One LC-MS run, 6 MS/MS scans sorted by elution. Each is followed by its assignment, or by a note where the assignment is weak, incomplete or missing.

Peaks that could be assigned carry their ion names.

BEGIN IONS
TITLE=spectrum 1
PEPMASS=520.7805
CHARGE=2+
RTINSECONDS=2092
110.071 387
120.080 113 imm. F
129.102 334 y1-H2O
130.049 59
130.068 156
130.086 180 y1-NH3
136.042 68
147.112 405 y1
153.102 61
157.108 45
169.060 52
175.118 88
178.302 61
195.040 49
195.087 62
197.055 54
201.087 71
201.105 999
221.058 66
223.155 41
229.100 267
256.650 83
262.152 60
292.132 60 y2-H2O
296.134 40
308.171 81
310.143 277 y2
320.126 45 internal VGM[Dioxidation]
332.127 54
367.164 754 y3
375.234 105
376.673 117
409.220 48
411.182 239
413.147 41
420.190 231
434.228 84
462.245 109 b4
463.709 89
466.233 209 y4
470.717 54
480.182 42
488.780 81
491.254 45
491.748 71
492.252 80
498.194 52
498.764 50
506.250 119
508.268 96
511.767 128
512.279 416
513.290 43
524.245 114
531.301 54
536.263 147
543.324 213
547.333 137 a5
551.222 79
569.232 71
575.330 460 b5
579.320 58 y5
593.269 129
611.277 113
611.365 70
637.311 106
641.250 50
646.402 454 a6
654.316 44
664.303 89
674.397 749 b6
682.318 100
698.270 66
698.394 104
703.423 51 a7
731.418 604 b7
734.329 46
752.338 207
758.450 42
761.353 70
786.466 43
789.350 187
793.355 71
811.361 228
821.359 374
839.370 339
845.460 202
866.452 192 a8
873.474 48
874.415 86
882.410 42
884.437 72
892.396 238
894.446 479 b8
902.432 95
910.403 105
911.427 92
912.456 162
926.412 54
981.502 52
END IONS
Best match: RGFTLVGM[Dioxidation]K - probable, 90%
Molecular formula: C45H77N13O13S; Precursor mass error: -1.9 ppm; Intensity explained: 37%; Backbone bonds with an ion: 5 of 8; Source protein: Nucleoside diphosphate kinase, mitochondrial (NME4, O00746); Organism: Homo sapiens; Precursor neutral mass: 1039.546 Da

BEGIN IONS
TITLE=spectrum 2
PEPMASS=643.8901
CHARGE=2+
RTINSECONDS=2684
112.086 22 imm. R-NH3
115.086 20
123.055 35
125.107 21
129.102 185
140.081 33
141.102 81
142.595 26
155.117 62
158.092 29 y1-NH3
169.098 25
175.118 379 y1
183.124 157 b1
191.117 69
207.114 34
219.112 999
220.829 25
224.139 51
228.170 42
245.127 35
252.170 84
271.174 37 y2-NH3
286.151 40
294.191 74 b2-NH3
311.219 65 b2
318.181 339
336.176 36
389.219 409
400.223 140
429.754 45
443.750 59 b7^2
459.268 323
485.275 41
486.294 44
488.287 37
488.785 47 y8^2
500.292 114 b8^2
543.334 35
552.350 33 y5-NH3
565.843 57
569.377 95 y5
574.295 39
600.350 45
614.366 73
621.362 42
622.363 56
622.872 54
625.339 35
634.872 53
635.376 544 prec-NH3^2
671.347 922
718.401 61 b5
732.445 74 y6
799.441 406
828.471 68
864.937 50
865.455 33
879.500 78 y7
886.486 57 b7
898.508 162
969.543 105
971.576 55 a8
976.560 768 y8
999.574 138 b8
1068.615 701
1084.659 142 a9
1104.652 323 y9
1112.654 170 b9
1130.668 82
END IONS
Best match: [Delta:H(2)C(2)]-RKPFYPALIR - favoured, 70%
Precursor neutral mass: 1285.766 Da

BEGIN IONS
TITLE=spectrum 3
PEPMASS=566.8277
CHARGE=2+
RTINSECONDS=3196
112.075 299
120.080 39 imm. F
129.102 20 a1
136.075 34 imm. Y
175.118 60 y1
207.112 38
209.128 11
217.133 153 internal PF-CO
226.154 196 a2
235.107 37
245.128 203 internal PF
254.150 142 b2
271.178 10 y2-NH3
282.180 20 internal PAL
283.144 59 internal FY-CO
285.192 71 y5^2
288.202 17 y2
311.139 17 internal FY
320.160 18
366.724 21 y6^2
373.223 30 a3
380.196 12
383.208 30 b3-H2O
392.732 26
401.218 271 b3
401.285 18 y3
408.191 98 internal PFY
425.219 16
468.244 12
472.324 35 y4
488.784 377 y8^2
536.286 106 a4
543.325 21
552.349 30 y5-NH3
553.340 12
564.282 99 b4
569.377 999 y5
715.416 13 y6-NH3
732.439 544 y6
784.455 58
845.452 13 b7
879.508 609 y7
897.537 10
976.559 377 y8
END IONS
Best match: K[Formyl]PFYPALIR - uncertain, 45% / [Formyl]-KPFYPALIR - uncertain, 40%
Too few site-determining ions to place the modification firmly.
Source protein: Nucleoside diphosphate kinase, mitochondrial (NME4, O00746); Organism: Homo sapiens; Precursor neutral mass: 1131.641 Da

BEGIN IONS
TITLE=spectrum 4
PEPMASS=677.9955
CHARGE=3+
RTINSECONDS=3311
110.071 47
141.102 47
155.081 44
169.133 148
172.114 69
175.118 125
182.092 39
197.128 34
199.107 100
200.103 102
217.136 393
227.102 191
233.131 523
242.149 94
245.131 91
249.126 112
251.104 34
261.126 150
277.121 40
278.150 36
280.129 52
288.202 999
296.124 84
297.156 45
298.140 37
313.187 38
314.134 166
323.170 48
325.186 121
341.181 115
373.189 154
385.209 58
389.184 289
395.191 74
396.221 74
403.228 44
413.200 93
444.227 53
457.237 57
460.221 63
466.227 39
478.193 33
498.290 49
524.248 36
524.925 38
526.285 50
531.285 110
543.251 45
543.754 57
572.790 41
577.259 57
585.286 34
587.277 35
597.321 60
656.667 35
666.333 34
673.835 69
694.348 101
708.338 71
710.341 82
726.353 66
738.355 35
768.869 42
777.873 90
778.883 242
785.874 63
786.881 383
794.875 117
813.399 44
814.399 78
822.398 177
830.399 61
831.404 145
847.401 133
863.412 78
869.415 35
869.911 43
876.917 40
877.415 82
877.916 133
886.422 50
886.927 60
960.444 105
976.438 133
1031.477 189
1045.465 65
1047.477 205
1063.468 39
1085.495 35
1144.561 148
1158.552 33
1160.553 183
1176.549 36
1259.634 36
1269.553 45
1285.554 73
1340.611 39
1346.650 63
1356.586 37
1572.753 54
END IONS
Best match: unidentified
Precursor neutral mass: 2030.965 Da

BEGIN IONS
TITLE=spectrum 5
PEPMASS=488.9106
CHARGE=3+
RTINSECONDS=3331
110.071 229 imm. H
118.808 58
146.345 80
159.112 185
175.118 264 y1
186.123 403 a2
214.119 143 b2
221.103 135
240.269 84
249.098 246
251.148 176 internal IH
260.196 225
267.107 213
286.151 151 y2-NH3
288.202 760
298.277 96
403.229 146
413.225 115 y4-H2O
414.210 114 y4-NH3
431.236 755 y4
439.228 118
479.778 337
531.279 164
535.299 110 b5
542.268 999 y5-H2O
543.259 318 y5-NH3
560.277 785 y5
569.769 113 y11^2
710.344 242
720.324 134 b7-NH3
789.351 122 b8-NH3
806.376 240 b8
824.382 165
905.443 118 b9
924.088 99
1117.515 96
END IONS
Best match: NVIHASDS[Dehydrated]VEGAQR - outside chance, 35% / NVIHASD[Dehydrated]SVEGAQR - outside chance, 25% / NVIHAS[Dehydrated]DSVEGAQR - outside chance, 25%
Too few site-determining ions to place the modification firmly.
Source protein: Nucleoside diphosphate kinase, mitochondrial (NME4, O00746); Organism: Homo sapiens; Precursor neutral mass: 1463.710 Da

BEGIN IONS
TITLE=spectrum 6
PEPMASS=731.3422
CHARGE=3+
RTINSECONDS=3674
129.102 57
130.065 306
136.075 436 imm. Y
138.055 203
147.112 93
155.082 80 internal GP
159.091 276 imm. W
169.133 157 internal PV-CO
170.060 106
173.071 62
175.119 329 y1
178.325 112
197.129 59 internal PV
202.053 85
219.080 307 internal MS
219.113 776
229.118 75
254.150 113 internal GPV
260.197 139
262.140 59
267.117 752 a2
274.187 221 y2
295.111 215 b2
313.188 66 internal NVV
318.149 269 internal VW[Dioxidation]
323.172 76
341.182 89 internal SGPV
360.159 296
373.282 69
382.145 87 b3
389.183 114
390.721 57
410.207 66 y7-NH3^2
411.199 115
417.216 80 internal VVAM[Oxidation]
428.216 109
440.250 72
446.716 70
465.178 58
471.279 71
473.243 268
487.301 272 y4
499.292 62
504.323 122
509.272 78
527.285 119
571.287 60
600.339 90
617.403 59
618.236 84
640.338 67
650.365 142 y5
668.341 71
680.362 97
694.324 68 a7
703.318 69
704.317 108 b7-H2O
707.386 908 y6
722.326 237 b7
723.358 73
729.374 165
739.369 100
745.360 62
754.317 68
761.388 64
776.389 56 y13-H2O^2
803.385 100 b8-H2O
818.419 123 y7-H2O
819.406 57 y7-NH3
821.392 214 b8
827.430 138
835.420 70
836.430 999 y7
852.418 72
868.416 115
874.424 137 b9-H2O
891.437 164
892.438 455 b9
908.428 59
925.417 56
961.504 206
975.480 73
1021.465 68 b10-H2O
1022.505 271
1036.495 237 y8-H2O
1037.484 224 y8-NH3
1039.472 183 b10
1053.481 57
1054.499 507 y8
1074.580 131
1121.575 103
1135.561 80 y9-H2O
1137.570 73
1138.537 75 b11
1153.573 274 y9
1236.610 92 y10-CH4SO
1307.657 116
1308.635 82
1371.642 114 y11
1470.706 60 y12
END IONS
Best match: YMSSGPVVAM[Oxidation]VW[Dioxidation]EGYNVVR - probable, 90%
Molecular formula: C97H146N24O30S2; Precursor mass error: -1.4 ppm; Intensity explained: 58%; Backbone bonds with an ion: 13 of 18; Source protein: Nucleoside diphosphate kinase, mitochondrial (NME4, O00746); Organism: Homo sapiens; Precursor neutral mass: 2191.005 Da

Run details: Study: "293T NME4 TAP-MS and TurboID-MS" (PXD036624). Derived from Homo sapiens. Conditions of this sample: strain: HEK293T; material: cells; treatment: bait: NME4. Proteins were digested with trypsin. Peptides were fragmented with HCD and the spectra were recorded on Q Exactive HF.